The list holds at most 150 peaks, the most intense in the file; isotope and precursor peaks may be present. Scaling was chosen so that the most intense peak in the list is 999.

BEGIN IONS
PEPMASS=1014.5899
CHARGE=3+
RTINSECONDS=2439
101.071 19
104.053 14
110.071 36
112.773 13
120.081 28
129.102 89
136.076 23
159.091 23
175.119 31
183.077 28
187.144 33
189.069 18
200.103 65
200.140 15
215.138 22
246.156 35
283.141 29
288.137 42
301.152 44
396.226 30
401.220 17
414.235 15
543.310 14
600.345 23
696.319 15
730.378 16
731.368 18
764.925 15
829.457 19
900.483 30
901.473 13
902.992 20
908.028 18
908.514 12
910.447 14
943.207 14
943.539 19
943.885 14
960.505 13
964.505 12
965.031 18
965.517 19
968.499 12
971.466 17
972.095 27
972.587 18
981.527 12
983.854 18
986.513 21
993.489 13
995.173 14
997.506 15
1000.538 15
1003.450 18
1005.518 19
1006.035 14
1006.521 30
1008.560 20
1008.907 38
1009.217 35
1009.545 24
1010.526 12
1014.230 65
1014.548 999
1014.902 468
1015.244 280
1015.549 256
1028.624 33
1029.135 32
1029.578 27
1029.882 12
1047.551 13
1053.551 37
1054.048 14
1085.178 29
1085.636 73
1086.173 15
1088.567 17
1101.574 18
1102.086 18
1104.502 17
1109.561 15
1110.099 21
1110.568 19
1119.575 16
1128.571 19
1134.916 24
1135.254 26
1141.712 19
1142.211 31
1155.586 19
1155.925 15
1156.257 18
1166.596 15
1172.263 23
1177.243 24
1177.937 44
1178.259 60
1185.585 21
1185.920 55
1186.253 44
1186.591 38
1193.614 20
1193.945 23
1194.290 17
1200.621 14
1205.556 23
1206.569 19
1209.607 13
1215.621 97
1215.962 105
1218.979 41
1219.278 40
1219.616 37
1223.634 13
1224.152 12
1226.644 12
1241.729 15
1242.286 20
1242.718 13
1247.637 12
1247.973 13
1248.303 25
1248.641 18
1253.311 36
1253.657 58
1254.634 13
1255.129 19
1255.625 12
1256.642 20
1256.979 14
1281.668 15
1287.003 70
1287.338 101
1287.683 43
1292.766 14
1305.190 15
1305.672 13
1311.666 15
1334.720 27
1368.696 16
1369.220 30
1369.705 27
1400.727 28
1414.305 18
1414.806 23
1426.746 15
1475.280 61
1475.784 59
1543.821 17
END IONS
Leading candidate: TLDETEALLLKNKIFIDRLQGVGVISR (very likely, 90%)
Molecular formula: C136H233N37O41 | Protein match: NADH-quinone oxidoreductase subunit D (nuoD, B2ULZ0) | Organism: Akkermansia muciniphila | Neutral mass: 3040.748 Da | Residues the ladder does not order: T1-L2, D3-T5, N12-I16, D17-S26
Ions assigned:
101.07  Q immonium
120.08  F immonium
175.12  y1
187.14  a2
215.14  b2
600.35  y11²⁺
908.03  y16²⁺
943.21  y25³⁺
943.54  y25³⁺ isotope
968.50  b9-H2O
972.10  y17²⁺
986.51  b9
1008.56  prec-H2O³⁺
1028.62  y18²⁺
1085.18  y19²⁺
1141.71  y20²⁺
1142.21  y20²⁺ isotope
1177.24  y21²⁺
1241.73  y22²⁺
1414.31  y25²⁺
1414.81  y25²⁺ isotope

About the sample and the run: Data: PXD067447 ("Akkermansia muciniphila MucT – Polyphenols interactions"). This sample is of Akkermansia muciniphila ATCC BAA-835 origin. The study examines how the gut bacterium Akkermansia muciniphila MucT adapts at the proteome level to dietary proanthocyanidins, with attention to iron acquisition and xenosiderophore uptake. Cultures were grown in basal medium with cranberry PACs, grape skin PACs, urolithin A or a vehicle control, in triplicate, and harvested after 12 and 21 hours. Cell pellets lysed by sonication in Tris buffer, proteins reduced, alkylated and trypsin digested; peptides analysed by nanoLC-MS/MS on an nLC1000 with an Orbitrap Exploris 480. Experimental condition: strain: MucT (ATCC BAA-835); material: cells; medium: basal medium; treatment: vehicle control; time: 21 h. Enzyme used for proteolysis: trypsin. For these measurements the instrument was Orbitrap Exploris 480 and fragmentation was done by HCD.